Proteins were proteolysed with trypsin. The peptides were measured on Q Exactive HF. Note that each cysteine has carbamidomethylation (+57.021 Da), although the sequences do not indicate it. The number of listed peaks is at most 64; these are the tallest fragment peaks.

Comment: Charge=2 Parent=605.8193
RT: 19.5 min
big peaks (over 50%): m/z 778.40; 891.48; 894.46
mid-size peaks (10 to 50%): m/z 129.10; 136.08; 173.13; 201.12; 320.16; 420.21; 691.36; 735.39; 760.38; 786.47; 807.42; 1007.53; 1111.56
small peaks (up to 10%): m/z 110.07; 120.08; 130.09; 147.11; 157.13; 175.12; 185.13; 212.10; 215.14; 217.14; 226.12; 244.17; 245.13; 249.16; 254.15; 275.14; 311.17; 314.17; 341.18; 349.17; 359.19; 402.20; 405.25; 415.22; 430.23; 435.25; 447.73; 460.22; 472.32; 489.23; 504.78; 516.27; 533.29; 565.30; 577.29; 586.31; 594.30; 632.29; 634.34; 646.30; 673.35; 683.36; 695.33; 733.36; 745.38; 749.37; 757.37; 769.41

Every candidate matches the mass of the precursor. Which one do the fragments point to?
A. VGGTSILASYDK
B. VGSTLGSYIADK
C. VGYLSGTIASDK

C (VGYLSGTIASDK).

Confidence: confident
Peak annotations: a_2 129.10; y_1-17 130.09; Imm-Y 136.08; y_1 147.11; internal-IA-28 157.13; internal-LS-28 173.13; internal-IA 185.13; internal-LS 201.12; internal-TI 215.14; b_3 320.16; y_3 349.17; internal-LSGT 359.19; y_4-18 402.20; y_4 420.21; y_5-17 516.27; y_5 533.29; b_6 577.29; y_6 634.34; y_7-18 673.35; y_7 691.36; y_8-18 760.38; y_8 778.40; y_9 891.48; y_11 1111.56